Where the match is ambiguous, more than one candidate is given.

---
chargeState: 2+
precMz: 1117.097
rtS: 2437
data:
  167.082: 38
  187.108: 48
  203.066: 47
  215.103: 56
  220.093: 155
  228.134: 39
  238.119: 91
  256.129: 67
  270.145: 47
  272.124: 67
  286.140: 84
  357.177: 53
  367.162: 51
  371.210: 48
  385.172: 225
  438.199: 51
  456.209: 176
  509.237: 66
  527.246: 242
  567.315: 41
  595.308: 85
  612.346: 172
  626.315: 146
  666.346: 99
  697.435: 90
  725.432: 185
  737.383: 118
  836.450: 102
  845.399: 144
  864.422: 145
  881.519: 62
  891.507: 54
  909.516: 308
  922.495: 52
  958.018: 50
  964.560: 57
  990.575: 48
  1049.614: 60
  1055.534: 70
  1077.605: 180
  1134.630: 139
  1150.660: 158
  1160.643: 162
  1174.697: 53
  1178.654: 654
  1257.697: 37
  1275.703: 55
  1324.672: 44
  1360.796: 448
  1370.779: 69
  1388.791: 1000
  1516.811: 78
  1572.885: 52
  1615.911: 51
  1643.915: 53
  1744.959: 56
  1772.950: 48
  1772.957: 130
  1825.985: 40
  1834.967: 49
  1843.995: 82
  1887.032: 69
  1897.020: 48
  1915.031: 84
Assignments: y2 +SN 220.093; y9 845.399; y11 +PL 1055.534; y14 +PAT 1324.672; y19 1834.967; b2 +VD 215.103; b3 +A 286.140; b6 +IGR 612.346; b7 +L 725.432; b9 +PS 909.516; b11 +PA 1077.605; b12 +T 1178.654; b13 +P 1275.703; b14 +L 1388.791; b16 +PS 1572.885; b17 +A 1643.915; b18 +E 1772.957; b19 +A 1843.995; b19^2 922.495; b20 +A 1915.031; b20^2 958.018; y2-NH3 203.066; b9-H2O 891.507; b12-H2O 1160.643; b13-H2O 1257.697; b14-H2O 1370.779; b19-H2O 1825.985; b20-H2O 1897.020; a2 187.108; a7 697.435; a9 881.519; a11 1049.614; a12 1150.660; a14 1360.796; a17 1615.911; a18 1744.959; a20 1887.032; int(SPA-H2O) 238.119; int(SPA) 256.129; int(PAT) 270.145; int(AEA) 272.124; int(DAIG) 357.177; int(PSAE) 385.172; int(PSAEA) 456.209; int(PSAEAA) 527.246; int(PLPSAE) 595.308
Possible identities:
* VDAIGRLPSPATPLPSAEAAVSN | 0.99
Elemental formula: C97H161N27O33
Monoisotopic mass: 2232.1750 Da
Matched intensity: 82%
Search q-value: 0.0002
Source protein: Large ribosomal subunit protein uL15/eL18 domain-containing protein (LOC112277190, A0A2K1IE14)
Measured neutral mass: 2232.179 Da

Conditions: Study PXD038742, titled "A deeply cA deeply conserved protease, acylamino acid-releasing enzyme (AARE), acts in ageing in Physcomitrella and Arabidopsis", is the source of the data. The study examines the role of acylamino acid-releasing enzymes (AARE), proteases acting on oxidized proteins, in plant ageing in the moss Physcomitrella and in Arabidopsis. Proteomics here covers immunoprecipitations of Citrine-tagged PpAARE isoforms from Physcomitrella protonema to identify the tagged protein and its interaction partners, including other AARE isoforms. Protein cleavage by trypsin. Spectra from Q Exactive.